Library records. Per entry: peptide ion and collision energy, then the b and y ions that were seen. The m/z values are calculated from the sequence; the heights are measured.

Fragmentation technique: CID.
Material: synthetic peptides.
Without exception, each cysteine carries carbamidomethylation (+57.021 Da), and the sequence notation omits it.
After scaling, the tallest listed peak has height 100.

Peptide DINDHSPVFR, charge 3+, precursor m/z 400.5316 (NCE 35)
161.597 [1] y2++, 175.119 [1] y1+, 211.132 [1] y3++, 229.118 [14] b2+, 259.658 [2] y4++, 298.127 [1] b5++, 303.174 [1] y5++, 322.187 [4] y2+
341.643 [1] b6++, 343.161 [1] b3+, 371.703 [2] y6++, 390.170 [1] b7++, 421.256 [2] y3+, 429.217 [8] y7++, 439.704 [1] b8++, 458.188 [1] b4+
486.238 [100] y8++, 513.238 [1] b9++, 518.309 [2] y4+, 542.780 [1] y9++, 595.247 [1] b5+, 605.341 [1] y5+, 682.279 [1] b6+, 742.399 [1] y6+
779.332 [1] b7+, 878.400 [1] b8+

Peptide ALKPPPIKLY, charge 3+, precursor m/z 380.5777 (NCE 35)
157.115 [21] b3++, 182.081 [2] y1+, 185.128 [15] b2+, 205.642 [1] b4++, 212.134 [1] y3++, 254.168 [16] b5++, 295.165 [5] y2+, 302.694 [13] b6++
313.223 [2] b3+, 317.202 [4] y5++, 359.237 [1] b7++, 365.729 [5] y6++, 410.276 [13] b4+, 414.255 [11] y7++, 423.260 [8] y3+, 423.284 [8] b8++
478.302 [100] y8++, 507.329 [8] b5+, 534.844 [22] y9++, 536.344 [22] y4+, 604.382 [1] b6+, 633.397 [28] y5+, 717.466 [1] b7+, 730.450 [1] y6+
827.503 [3] y7+, 845.561 [1] b8+

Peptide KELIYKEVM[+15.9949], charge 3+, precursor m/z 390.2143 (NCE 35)
166.053 [7] y1+, 186.118 [1] b3++, 242.660 [1] b4++, 258.145 [1] b2+, 265.122 [1] y2+, 324.192 [2] b5++, 343.165 [6] y5++, 371.229 [100] b3+
388.239 [1] b6++, 394.164 [1] y3+, 452.761 [4] b7++, 456.249 [1] y7++, 484.313 [8] b4+, 502.295 [17] b8++, 522.259 [5] y4+, 647.376 [2] b5+
685.323 [5] y5+, 775.471 [1] b6+, 904.514 [1] b7+

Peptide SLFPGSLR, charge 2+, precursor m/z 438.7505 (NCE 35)
175.119 [1] y1+, 201.123 [25] b2+, 265.158 [5] y5++, 288.203 [1] y2+, 338.692 [72] y6++, 348.192 [57] b3+, 375.235 [1] y3+, 395.235 [1] y7++
432.257 [3] y4+, 445.245 [1] b4+, 502.266 [1] b5+, 529.309 [100] y5+, 589.298 [1] b6+, 676.378 [58] y6+, 702.382 [1] b7+